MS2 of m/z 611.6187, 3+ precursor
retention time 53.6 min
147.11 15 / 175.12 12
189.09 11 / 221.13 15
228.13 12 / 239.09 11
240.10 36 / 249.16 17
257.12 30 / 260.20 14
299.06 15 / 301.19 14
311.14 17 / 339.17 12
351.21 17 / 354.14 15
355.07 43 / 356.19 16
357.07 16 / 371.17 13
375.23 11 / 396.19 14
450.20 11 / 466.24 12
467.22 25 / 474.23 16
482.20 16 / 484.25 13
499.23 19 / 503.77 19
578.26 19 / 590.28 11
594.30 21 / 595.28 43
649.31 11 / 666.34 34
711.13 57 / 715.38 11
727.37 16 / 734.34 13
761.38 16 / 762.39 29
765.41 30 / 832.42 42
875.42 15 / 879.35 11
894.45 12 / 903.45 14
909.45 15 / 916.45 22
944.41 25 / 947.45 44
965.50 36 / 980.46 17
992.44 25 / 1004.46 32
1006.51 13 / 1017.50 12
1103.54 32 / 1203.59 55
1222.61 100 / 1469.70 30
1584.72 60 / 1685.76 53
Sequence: FTDTAGHVEC[Carbamidomethyl]WERPK, probability 0.99
PTMs: carbamidomethylation on C10; Mass error: +1.7 ppm; Residues the ladder does not order: T4-A5, G6-H7, W11-P14
Matched peaks: 147.11 -> y1 | 221.13 -> a2 | 649.31 -> y10(2+) | 715.38 -> y5 | 875.42 -> y6 | 1004.46 -> y7 | 1103.54 -> y8 | 1469.70 -> y12 | 1584.72 -> y13 | 1685.76 -> y14

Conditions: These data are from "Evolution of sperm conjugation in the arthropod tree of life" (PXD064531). Conditions of this sample: organism: Cuerna striata; material: spermatostyles (pooled from several males); extract: SDS-PAGE gel slice, in-gel tryptic digest; fraction: gel slice 2. For digestion, trypsin was used. The experiment used Orbitrap Fusion Lumos as its mass spectrometer.